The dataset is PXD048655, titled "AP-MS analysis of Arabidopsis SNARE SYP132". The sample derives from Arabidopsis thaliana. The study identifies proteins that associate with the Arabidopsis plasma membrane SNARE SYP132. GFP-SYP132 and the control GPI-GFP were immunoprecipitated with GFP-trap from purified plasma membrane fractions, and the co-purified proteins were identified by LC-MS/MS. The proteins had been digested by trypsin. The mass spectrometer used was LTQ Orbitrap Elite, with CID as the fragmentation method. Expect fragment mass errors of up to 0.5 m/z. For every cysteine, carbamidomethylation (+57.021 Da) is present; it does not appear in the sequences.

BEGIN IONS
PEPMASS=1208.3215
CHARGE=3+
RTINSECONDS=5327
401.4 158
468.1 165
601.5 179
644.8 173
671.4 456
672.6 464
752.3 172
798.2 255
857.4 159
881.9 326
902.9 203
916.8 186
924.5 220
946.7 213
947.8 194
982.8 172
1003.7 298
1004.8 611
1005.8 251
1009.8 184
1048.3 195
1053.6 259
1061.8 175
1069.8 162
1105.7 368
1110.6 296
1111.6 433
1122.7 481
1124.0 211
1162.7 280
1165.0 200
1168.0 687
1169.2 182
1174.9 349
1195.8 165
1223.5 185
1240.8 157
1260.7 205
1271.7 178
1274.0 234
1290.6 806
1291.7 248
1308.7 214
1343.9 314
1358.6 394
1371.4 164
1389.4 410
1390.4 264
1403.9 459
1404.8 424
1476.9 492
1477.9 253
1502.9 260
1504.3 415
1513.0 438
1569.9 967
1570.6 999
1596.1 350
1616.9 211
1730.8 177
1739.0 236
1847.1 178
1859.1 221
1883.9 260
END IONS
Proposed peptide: VVSNRDPLKLPW[Trp->Kynurenin]AELGIDIVIEGTGVFVDGPGAGK
Certainty: 0.35
Lower-ranked matches: anything else 0.65
Peaks accounted for: y7 = 601.5, b6 = 671.4, y16(2+) = 752.3, y10 = 946.7, y11 = 1003.7, b18(2+) = 1004.8, b9 = 1009.8, b10-NH3 = 1105.7, b20(2+) = 1110.6, b10 = 1122.7, b23(2+) = 1260.7, y14 = 1290.6, y14 isotope = 1291.7, y15 = 1403.9, y15 isotope = 1404.8, y29(2+) = 1476.9, y16 = 1502.9, y18 or b34-NH3(2+) = 1730.8, b34(2+) = 1739.0